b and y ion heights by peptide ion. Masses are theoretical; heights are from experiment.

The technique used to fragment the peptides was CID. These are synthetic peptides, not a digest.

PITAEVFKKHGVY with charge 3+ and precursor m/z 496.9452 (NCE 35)
    182.081 / 45 [y1]
    211.144 / 79 [b2]
    302.166 / 22 [y5++]
    312.192 / 22 [b3]
    366.214 / 22 [y6++]
    383.229 / 11 [b4]
    439.748 / 22 [y7++]
    475.230 / 67 [y4]
    489.282 / 56 [y8++]
    512.271 / 45 [b5]
    553.803 / 22 [y9++]
    589.322 / 79 [y10++]
    603.325 / 34 [y5]
    604.843 / 22 [b11++]
    611.340 / 34 [b6]
    639.846 / 999 [y11++]
    654.377 / 101 [b12++]
    696.388 / 449 [y12++]
    731.420 / 34 [y6]
    878.488 / 34 [y7]

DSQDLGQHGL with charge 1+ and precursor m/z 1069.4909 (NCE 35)
    326.182 / 110 [y3]
    446.152 / 30 [b4]
    454.241 / 20 [y4]
    511.262 / 210 [y5]
    559.236 / 50 [b5]
    616.257 / 50 [b6]
    624.346 / 420 [y6]
    739.373 / 160 [y7]
    744.316 / 120 [b7]
    867.432 / 60 [y8]
    881.375 / 999 [b8]
    938.396 / 490 [b9]
    954.464 / 759 [y9]

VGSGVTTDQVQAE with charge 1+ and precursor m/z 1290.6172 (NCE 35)
    501.267 / 40 [b6]
    574.283 / 60 [y5]
    602.314 / 60 [b7]
    689.310 / 80 [y6]
    717.341 / 160 [b8]
    790.358 / 70 [y7]
    845.400 / 350 [b9]
    891.405 / 200 [y8]
    944.468 / 639 [b10]
    990.474 / 40 [y9]
    1047.495 / 80 [y10]
    1072.527 / 689 [b11]
    1134.527 / 210 [y11]
    1143.564 / 999 [b12]
    1191.549 / 50 [y12]